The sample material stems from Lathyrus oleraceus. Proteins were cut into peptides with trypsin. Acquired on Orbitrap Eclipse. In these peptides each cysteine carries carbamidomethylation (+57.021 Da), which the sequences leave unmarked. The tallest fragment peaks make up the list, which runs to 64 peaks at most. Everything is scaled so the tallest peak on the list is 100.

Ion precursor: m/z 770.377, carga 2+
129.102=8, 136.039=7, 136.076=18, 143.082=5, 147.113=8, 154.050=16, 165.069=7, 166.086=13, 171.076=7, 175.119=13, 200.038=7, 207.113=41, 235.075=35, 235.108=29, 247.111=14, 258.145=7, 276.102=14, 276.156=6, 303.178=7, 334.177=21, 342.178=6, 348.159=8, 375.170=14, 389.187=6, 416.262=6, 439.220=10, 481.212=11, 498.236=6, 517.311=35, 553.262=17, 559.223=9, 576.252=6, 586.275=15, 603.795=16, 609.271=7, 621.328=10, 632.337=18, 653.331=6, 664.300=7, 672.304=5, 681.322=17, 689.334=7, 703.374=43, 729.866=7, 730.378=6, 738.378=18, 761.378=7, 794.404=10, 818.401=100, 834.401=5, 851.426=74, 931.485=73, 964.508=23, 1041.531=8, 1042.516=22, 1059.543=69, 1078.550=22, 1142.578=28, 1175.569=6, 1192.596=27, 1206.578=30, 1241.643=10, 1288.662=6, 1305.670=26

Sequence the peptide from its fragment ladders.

The precursor has m/z 770.377 and charge 2+, which gives a neutral mass of 1538.739 Da.

Take water plus a proton (19.018) as the start and read the y series from the C-terminus:
y1 175.119: +156.101 = R
y2 303.178: +128.059 = Q
y3 416.262: +113.084 = L/I
y4 517.311: +101.049 = T
y5 632.337: +115.026 = D
y6 703.374: +71.037 = A
y7 818.401: +115.027 = D
y8 931.485: +113.084 = L/I
y9 1059.543: +128.058 = Q
y10 1206.578: +147.035 = M(+15.99)
MH+ exceeds the last y ion by 333.17, corresponding to a stretch that the mass alone does not identify

Take a proton (1.007) as the start and read the b series from the N-terminus:
b2 235.108: +234.101 = possibly A + Y, or F + S, or H + P (order not shown)
b3 334.177: +99.069 = V
b4 481.212: +147.035 = M(+15.99)
b5 609.271: +128.059 = Q

From these steps alone: [gap 234.101]VM(+15.99)QLDADTLQR. Mass does not tell L from I, so L stands for either.

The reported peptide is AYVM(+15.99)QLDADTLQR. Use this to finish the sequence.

AY weighs 234.100, for the gap of 234.101.
Whole peptide: calculated 1538.740 Da, measured 1538.739.

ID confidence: confident, 99%
Fragment ions:
  818.40 y7
  931.49 y8
  1059.54 y9
  703.37 y6
  207.11 a2
  517.31 y4
  1206.58 y10
  235.11 b2
  1142.58 y10-CH4SO
  1042.52 y9-NH3
  334.18 b3
  632.34 y5
  738.38 precursor-CH4SO^2
  136.08 imm. Y
  603.80 y10^2
  375.17 VM(+15.99)Q internal
  247.11 VM(+15.99) internal
  276.10 M(+15.99)Q internal
  175.12 y1
  481.21 b4
  621.33 y11-CH4SO^2
  1241.64 y11-CH4SO
  1041.53 y9-H2O
  761.38 precursor-H2O^2
  303.18 y2
  609.27 b5
  653.33 y11^2
  416.26 y3
  389.19 M(+15.99)QL internal
Likely interfering peptide: SM(+15.99)LNNLGLQNYEK [z=2] - y1 147.11, b2 235.08, y2 276.16, b3 348.16, y3 439.22, y4 553.26, y5 681.32, b6 689.33, y6 794.40, y7 851.43, y8 964.51, y9 1078.55, y10 1192.60